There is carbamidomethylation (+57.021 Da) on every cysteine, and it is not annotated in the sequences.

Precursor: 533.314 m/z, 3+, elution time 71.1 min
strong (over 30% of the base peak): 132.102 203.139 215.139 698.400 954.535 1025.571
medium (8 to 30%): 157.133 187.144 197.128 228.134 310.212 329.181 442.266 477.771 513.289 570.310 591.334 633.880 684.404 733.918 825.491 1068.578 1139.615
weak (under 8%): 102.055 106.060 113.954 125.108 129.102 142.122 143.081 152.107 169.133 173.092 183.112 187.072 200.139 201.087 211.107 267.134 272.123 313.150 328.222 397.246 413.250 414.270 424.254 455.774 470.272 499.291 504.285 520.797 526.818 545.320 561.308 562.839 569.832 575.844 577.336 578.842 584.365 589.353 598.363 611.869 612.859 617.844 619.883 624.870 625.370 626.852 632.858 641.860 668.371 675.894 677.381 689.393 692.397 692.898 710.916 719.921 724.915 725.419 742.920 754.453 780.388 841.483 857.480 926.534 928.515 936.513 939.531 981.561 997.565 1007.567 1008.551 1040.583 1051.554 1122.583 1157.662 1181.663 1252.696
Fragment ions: 132.102 (y(1)), 203.139 (y(2)), 578.842 (y(11)²⁺), 692.397 (y(13)²⁺), 742.920 (y(14)²⁺), 215.139 (b(2)), 328.222 (b(3)), 442.266 (b(4)), 754.453 (b(7)), 455.774 (b(8)²⁺), 562.839 (b(10)²⁺), 598.363 (b(11)²⁺), 633.880 (b(12)²⁺), 698.400 (b(13)²⁺), 733.918 (b(14)²⁺), 569.832 (y(11)-H2O²⁺), 1252.696 (y(12)-H2O), 626.852 (y(12)-H2O²⁺), 197.128 (b(2)-H2O), 310.212 (b(3)-H2O), 424.254 (b(4)-H2O), 589.353 (b(11)-H2O²⁺), 624.870 (b(12)-H2O²⁺), 625.370 (b(12)-NH3²⁺), 689.393 (b(13)-H2O²⁺), 724.915 (b(14)-H2O²⁺), 187.144 (a(2)), 414.270 (a(4)), 143.081 (int. AA), 173.092 (int. TA), 200.139 (int. IN-CO), 201.087 (int. AE), 228.134 (int. IN), 272.123 (int. AAE), 329.181 (int. TIN), 102.055 (imm(E)), 692.898 (y(13)²⁺ iso1), 725.419 (b(14)-H2O²⁺ iso1)
Call: LTINPSKRITAAEAL (almost certain, 99%)
Mods: none | Theoretical neutral mass: 1596.9199 Da | Explained intensity: 59% | Protein: Calcium/calmodulin-dependent protein kinase type II subunit alpha (CAMK2A, Q9UQM7) | Location: 252-266 | Order taken from the database: P5-K7, I9-T10

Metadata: The sample originates from Homo sapiens. Sample details: material: prefrontal cortex, sarkosyl-insoluble filament extract; clinical group: FTLD-TDP type C; extract: sarkosyl-insoluble, chymotrypsin digest; fraction: 1. Digested with chymotrypsin. Run on Q Exactive Plus, fragmented with HCD.